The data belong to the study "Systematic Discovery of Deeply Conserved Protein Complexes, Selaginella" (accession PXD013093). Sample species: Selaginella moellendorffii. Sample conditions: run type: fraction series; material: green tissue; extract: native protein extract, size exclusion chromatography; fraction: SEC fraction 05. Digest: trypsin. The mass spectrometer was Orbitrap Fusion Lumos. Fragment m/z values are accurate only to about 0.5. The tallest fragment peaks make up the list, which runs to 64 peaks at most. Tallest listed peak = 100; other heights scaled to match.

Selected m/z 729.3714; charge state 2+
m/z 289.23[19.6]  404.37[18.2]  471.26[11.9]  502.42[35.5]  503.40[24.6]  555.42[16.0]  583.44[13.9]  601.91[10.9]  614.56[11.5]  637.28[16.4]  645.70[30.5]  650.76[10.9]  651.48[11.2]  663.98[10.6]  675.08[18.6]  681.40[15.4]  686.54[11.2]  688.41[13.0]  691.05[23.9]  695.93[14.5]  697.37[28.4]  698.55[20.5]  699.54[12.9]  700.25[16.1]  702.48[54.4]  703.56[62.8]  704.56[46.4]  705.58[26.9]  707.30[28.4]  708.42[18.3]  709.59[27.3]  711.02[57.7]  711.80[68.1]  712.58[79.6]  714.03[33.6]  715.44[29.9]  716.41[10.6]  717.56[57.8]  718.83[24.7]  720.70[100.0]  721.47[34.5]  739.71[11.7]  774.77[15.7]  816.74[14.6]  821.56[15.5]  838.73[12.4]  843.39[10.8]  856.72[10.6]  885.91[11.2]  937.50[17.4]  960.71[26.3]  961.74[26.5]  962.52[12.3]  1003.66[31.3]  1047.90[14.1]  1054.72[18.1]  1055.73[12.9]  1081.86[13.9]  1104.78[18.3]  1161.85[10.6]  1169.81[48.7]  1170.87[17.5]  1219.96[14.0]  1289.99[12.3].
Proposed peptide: PAAGGGSGSLTVVDNR
Confidence in the match: 0.99
Alternatives: none
Molecular formula: C59H100N20O23 | Calculated monoisotopic mass: 1456.7270 Da | Explained intensity: 30% | Cleavages seen: 11 of 15
What each peak is:
720.70: p-H2O++
703.56: y(6)
1169.81: b(14)
645.70: y(14)++
960.71: y(9)
289.23: y(2)
1104.78: y(11)
404.37: y(3)
1054.72: b(13)
1170.87: b(14) isotope
937.50: b(12)-H2O
555.42: b(8)
816.74: y(7)
1047.90: y(10)
1055.73: b(13) isotope
1289.99: y(14)
686.54: y(6)-NH3
1161.85: y(12)
856.72: b(11)